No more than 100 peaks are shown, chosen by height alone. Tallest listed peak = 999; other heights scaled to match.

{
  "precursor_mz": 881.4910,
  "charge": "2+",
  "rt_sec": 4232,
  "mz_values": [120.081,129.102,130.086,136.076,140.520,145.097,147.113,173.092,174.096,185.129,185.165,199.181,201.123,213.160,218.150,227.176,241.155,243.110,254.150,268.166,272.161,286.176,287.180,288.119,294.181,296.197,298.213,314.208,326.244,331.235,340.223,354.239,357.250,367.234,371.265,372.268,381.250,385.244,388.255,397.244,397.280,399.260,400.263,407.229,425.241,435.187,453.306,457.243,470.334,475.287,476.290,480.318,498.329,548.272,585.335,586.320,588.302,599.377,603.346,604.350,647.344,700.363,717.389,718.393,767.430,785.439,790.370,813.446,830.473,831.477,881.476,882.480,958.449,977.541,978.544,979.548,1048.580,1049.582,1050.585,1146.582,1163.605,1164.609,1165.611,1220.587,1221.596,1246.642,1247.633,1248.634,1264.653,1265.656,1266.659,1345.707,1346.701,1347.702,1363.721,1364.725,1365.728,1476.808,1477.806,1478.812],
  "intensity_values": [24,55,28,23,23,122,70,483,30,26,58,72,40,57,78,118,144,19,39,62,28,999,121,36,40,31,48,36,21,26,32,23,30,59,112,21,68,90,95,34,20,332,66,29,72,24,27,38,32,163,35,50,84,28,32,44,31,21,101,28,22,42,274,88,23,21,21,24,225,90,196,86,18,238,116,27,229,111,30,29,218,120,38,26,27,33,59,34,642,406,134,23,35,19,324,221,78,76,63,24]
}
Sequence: TALLVTDAFLNQSGLAK
Est. probability: 99%
Modified residues: none | Formula: C79H132N20O25 | Calculated mass: 1760.9672 Da | Precursor mass error: +0.1 ppm | Bond coverage: 15 of 16 | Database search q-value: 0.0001
Fragment ions: 120.081 immonium F, 129.102 y1-H2O, 130.086 y1-NH3, 145.097 a2, 147.113 y1, 173.092 b2, 174.096 b2 iso1, 185.129 internal-AL, 185.165 internal-LV-CO, 199.181 internal-LL-CO, 201.123 y2-NH3, 213.160 internal-LV, 218.150 y2, 227.176 internal-LL, 243.110 internal-NQ, 268.166 b3-H2O, 286.176 b3, 287.180 b3 iso1, 288.119 internal-TDA, 298.213 internal-ALL, 314.208 y3-NH3, 326.244 internal-LLV, 331.235 y3, 371.265 a4, 372.268 a4 iso1, 381.250 b4-H2O, 388.255 y4, 397.280 internal-ALLV, 399.260 b4, 400.263 b4 iso1, 407.229 y8-NH3^2+, 435.187 internal-TDAF, 470.334 a5, 475.287 y5, 476.290 y5 iso1, 480.318 b5-H2O, 498.329 b5, 585.335 y6-H2O, 586.320 y6-NH3, 599.377 b6, 603.346 y6, 604.350 y6 iso1, 700.363 y7-NH3, 717.389 y7, 718.393 y7 iso1, 767.430 b8-H2O, 785.439 b8, 813.446 y8-NH3, 830.473 y8, 831.477 y8 iso1, 977.541 y9, 978.544 y9 iso1, 979.548 y9 iso2, 1048.580 y10, 1049.582 y10 iso1, 1050.585 y10 iso2, 1146.582 y11-NH3, 1163.605 y11, 1164.609 y11 iso1, 1165.611 y11 iso2, 1246.642 y12-H2O, 1247.633 y12-NH3, 1248.634 y12-NH3 iso1, 1264.653 y12, 1265.656 y12 iso1, 1266.659 y12 iso2, 1345.707 y13-H2O, 1346.701 y13-NH3, 1347.702 y13-NH3 iso1, 1363.721 y13, 1364.725 y13 iso1, 1365.728 y13 iso2, 1476.808 y14, 1477.806 y14 iso1, 1478.812 y14 iso2

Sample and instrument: Digested with trypsin. Setup: Orbitrap Exploris 480, HCD.